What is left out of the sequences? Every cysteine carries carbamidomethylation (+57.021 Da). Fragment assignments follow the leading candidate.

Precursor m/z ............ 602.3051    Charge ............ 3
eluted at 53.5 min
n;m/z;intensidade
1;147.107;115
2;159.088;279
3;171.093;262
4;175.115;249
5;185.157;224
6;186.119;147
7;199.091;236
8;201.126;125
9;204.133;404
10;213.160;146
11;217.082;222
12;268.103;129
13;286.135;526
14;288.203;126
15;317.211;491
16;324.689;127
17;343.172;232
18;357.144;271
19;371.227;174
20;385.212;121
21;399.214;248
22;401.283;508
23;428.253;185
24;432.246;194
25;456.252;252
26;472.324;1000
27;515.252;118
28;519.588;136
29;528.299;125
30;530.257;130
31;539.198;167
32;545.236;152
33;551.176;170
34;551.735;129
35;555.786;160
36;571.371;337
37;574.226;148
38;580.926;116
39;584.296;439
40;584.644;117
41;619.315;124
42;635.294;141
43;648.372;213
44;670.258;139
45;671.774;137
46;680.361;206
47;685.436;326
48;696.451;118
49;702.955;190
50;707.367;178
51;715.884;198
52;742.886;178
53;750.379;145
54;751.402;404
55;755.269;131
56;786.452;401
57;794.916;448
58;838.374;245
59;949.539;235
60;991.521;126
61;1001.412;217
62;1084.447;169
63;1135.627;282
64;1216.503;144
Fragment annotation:
y_2 +LR	288.203
y_3 +L	401.283
y_4 +A	472.324
y_6 +NV	685.436
y_8 +YT	949.539
y_9 +W	1135.627
y_11(2+) +SH	680.361
y_12(2+) +A	715.884
y_13(2+) +A	751.402
y_14(2+) +S	794.916
b_2 +ES	217.082
y_12-NH3(2+)	707.367
y_13-NH3(2+)	742.886
b_4-H2O	357.144
b_9-H2O	1001.412
b_10-H2O(2+)	551.735
b_11-H2O	1216.503
Assignment: ESSAASHWYTNVALLR, high, 99%
PTMs: none; Elemental formula: C80H121N23O25; Calculated monoisotopic mass: 1803.8904 Da; Precursor error: +1.7 ppm; Matched intensity: 35%; Bonds covered: 10 of 15; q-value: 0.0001; From protein: Uncharacterized protein (TGME49_212140, S8F060); Residues: 1305-1320; Neutral mass: 1803.893 Da; Order taken from the database: E1-S2, S6-H7, Y9-T10, N11-V12, L15-R16

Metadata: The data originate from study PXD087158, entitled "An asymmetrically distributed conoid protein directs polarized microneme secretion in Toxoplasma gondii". Sampled organism(s): Toxoplasma gondii ME49. Recorded for this sample: extract: streptavidin enrichment of biotinylated proteins, in-gel tryptic digest. Protein cleavage by trypsin.